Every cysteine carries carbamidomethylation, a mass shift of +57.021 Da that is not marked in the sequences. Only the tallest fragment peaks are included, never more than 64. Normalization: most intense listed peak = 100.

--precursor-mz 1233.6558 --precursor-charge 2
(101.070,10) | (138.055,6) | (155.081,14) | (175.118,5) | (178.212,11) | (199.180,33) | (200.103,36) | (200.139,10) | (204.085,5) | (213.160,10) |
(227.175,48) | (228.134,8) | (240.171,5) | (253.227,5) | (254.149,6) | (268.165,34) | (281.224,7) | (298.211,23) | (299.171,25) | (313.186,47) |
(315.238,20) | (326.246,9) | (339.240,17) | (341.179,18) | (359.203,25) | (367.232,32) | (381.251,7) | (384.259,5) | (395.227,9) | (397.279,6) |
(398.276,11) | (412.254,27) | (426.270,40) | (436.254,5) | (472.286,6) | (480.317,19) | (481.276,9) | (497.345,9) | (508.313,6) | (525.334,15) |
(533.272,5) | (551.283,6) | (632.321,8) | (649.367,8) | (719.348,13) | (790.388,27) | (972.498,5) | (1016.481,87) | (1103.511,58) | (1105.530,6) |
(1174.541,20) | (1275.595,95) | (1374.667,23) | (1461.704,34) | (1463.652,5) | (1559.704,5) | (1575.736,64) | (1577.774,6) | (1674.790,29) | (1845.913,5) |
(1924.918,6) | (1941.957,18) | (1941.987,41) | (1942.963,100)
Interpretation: LLAQVPGLVNSVTASPEASCLPSR [0.99]
Molecular formula: C106H180N30O35S
Calculated mass: 2465.2948 Da
Share of listed intensity explained: 71%
Bond coverage: 17 of 23
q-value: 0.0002
Measured neutral mass: 2465.297 Da
Peak annotations:
m/z 1275.595: y12
m/z 1016.481: y9
m/z 1575.736: y15
m/z 1103.511: y10
m/z 227.175: b2
m/z 313.186: internal LAQ
m/z 426.270: b4
m/z 200.103: internal AQ
m/z 1461.704: y14
m/z 268.165: internal PGL
m/z 199.180: a2
m/z 367.232: internal VPGL
m/z 790.388: y7
m/z 412.254: internal LAQV
m/z 359.203: y3
m/z 299.171: internal AQV
m/z 298.211: b3
m/z 1374.667: y13
m/z 1174.541: y11
m/z 1941.957: y19
m/z 525.334: b5
m/z 155.081: internal PG
m/z 719.348: y6
m/z 398.276: a4
m/z 101.070: imm. Q
m/z 200.139: internal QV-28
m/z 213.160: internal LV
m/z 497.345: a5
m/z 481.276: internal PGLVN
m/z 228.134: internal QV
m/z 632.321: y5
m/z 254.149: internal VPG
m/z 508.313: b5-17
m/z 472.286: y4
m/z 175.118: y1

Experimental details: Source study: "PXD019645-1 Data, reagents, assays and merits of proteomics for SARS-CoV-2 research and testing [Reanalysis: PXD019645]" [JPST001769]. For digestion, trypsin was used. Mass spectrometer used: Orbitrap Fusion Lumos.